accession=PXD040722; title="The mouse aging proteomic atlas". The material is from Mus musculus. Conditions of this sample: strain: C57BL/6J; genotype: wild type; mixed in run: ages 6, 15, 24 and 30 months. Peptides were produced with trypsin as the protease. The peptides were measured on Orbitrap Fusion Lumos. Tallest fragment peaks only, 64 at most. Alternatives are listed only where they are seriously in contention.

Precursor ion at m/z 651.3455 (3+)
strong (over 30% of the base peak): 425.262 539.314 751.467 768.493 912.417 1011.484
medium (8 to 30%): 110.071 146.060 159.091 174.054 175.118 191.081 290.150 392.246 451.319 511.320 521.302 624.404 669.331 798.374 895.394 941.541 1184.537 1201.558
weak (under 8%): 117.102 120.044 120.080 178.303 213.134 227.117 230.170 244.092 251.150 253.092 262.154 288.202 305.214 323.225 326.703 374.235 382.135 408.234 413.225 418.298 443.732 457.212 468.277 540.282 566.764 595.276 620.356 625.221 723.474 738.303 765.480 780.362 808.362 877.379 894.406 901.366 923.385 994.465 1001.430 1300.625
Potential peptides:
#1 (tmtpro)-SFLVW(kyn)VNEEDHLR (probable, 90%)
PTMs: a TMTpro tag on the N-terminus and oxidation to kynurenine on W5
Chemical formula: C82[13C]7H135N21[15N]2O26
Monoisotopic mass: 1951.0124 Da
Cleavages seen: 11 of 12
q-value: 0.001
Protein's organism: Mus musculus
Assignments: 110.071 is immonium H; 120.080 is immonium F; 159.091 is immonium W; 175.118 is y1; 213.134 is y3^2; 244.092 is int(NE); 251.150 is int(HL); 253.092 is int(DH); 262.154 is int(VW(kyn)-CO); 288.202 is y2; 290.150 is int(VW(kyn)); 305.214 is tag ion; 382.135 is int(EDH); 392.246 is b1; 408.234 is y3-NH3; 425.262 is y3; 511.320 is a2; 521.302 is b2-H2O; 539.314 is b2; 624.404 is a3; 669.331 is y5; 723.474 is a4; 751.467 is b4; 780.362 is y6-H2O; 798.374 is y6; 894.406 is y7-H2O; 895.394 is y7-NH3; 912.417 is y7; 941.541 is b5; 994.465 is y8-NH3; 1011.484 is y8; 1184.537 is y9-NH3; 1201.558 is y9; 1300.625 is y10